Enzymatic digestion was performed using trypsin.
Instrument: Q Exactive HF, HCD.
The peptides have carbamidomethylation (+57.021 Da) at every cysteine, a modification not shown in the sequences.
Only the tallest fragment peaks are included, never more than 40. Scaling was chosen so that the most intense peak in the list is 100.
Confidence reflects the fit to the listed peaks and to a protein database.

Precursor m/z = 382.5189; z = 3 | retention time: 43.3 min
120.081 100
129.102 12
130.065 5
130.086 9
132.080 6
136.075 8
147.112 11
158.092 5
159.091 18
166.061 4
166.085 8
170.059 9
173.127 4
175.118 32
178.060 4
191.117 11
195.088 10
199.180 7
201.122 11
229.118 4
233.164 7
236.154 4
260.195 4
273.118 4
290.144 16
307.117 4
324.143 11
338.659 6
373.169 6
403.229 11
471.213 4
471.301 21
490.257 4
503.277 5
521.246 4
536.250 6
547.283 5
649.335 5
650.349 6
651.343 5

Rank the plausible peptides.
1) WHFQGSLDR | secure

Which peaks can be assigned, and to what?
120.081 is Imm-F; 175.118 is y1; 159.091 is Imm-W; 290.144 is y2; 201.122 is internal-SL; 324.143 is b2; 403.229 is y3; 373.169 is internal-GSLD; 547.283 is y5; 158.092 is y1-NH3; 471.213 is b3; 490.257 is y4; 229.118 is internal-LD; 173.127 is internal-SL-CO; 273.118 is y2-NH3